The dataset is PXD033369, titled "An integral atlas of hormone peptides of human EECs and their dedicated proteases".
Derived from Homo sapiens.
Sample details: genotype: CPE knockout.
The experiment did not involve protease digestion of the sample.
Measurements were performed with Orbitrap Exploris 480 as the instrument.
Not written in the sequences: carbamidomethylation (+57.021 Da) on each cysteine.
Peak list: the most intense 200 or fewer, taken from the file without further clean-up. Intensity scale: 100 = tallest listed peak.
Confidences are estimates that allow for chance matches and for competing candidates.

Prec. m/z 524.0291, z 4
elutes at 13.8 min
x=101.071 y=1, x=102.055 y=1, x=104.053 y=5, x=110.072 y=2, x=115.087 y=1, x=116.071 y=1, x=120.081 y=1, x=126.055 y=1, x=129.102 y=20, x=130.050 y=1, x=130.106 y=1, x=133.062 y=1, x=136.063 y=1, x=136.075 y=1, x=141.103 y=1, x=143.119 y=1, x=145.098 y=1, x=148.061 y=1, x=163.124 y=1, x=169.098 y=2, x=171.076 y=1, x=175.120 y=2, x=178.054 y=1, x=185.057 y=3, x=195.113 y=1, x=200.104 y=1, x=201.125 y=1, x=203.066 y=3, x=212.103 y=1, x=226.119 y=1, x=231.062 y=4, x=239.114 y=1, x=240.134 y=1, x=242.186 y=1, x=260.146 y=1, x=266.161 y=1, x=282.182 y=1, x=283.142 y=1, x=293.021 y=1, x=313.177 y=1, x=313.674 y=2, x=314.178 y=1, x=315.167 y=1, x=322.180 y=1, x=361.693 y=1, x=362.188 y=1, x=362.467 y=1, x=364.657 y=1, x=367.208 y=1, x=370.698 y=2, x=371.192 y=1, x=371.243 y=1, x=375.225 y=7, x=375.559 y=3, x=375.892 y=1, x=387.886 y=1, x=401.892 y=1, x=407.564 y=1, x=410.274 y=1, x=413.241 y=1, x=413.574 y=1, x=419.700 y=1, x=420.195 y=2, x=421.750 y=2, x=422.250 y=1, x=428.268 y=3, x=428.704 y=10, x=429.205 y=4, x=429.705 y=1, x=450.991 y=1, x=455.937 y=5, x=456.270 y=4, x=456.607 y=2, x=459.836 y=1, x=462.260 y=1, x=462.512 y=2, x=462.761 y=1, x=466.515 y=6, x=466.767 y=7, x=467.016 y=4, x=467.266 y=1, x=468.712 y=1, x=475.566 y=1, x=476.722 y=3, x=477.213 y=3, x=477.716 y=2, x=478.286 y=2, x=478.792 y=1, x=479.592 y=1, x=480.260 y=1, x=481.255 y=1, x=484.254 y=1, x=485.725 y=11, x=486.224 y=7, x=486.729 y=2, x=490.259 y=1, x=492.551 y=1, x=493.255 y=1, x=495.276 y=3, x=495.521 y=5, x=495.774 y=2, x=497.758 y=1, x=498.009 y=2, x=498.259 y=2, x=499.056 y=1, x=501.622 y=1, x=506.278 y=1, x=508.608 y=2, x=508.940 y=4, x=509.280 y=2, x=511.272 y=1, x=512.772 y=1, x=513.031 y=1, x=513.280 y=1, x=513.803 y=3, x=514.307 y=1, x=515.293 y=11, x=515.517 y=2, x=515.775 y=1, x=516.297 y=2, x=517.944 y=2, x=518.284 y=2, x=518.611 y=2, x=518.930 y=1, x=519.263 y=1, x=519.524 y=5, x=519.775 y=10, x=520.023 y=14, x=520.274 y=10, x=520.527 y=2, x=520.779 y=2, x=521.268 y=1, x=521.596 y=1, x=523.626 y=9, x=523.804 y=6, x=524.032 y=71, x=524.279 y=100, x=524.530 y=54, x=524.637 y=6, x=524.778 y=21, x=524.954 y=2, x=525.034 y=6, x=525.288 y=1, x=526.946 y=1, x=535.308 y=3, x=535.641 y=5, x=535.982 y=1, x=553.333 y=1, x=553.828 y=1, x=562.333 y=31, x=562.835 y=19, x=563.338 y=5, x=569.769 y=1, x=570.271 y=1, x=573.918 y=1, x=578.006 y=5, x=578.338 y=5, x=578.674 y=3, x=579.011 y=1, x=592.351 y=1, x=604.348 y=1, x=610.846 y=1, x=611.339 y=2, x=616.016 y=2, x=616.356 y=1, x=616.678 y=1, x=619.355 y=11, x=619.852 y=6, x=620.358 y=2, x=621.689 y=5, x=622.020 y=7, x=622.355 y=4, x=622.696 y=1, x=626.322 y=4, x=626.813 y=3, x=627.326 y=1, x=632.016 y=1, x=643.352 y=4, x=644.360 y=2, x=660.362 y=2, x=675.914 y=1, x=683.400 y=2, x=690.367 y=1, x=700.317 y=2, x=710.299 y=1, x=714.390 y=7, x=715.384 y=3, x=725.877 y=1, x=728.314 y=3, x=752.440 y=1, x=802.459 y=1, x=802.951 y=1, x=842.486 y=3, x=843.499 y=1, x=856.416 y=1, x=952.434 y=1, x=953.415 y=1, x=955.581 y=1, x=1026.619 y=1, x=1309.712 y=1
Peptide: DDMKTHKNPALKAQSGPVR (very strong, 99%)
Modifications: none
Backbone bonds with an ion: 17 of 18
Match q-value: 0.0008
Protein match: Adenylyl cyclase-associated protein 1 (CAP1, Q01518)
Taxon: Homo sapiens
Order taken from the database: P17-V18
What each peak is:
precursor++++ iso1	524.279
precursor++++	524.032
precursor++++ iso2	524.530
y11++	562.333
precursor++++ iso3	524.778
y11++ iso1	562.835
precursor-NH3++++ iso1	520.023
b8++	485.725
y12++	619.355
y5+	515.293
precursor-NH3++++	519.775
precursor-NH3++++ iso2	520.274
b7++	428.704
y7+	714.390
y17+++ iso1	622.020
y11+++	375.225
b8++ iso1	486.224
y17++++ iso1	466.767
y12++ iso1	619.852
y17++++	466.515
immonium M	104.053
y16+++	578.006
y16+++ iso1	578.338
y11++ iso2	563.338
y17+++	621.689
precursor-H2O++++	519.524
y15+++ iso1	535.641
y13+++	455.937
y17++++ iso2	467.016
b7++ iso1	429.205
b11++	626.322
y17+++ iso2	622.355
y13+++ iso1	456.270
y6+	643.352
b2+	231.062
y18++++	495.276
y10++	513.803
y11+++ iso1	375.559
b8-H2O++	476.722
b8-NH3++	477.213
y4+	428.268
y8+	842.486
y15+++	535.308
a2+	203.066
b6+	728.314
y16+++ iso2	578.674
internal PA	169.098
b8++ iso2	486.729
y1+	175.120
y9++	478.286
immonium H	110.072
y5-NH3+	498.259
y5+ iso1	516.297
y13+++ iso2	456.607
y6+ iso1	644.360
b8-NH3++ iso1	477.716
precursor-NH3++++ iso3	520.527
y13++	683.400
y12++ iso2	620.358
y8++	421.750
b7-NH3++	420.195
y12-NH3++	610.846
internal NP	212.103
internal TH	239.114
b6-H2O+	710.299
y10++ iso1	514.307
y9++ iso1	478.792
internal PA-CO	141.103
internal PAL	282.182
internal KTH	367.208
b7-H2O++	419.700
y14+++	501.622
b10++	569.769
immonium Q	101.071
b12++	690.367
internal THKN	481.255
y3+	371.243
y15++	802.459
y11-H2O++	553.333
y11-NH3++	553.828
y9+	955.581
y11+++ iso2	375.892
b7++ iso2	429.705
internal HK	266.161
b10++ iso1	570.271
y8++ iso1	422.250
b14+++	526.946
y12+++	413.241
b7+	856.416
b8-NH3+	953.415
b13++	725.877
b8-H2O+	952.434
y10+	1026.619
y16+++ iso3	579.011
internal NPA	283.142
b6++	364.657
internal AQ	200.104
y6-H2O++	313.177
y17++++ iso3	467.266
internal LK	242.186
internal MK	260.146
y6++	322.180
internal PALK	410.274
b13+++	484.254
y12+++ iso1	413.574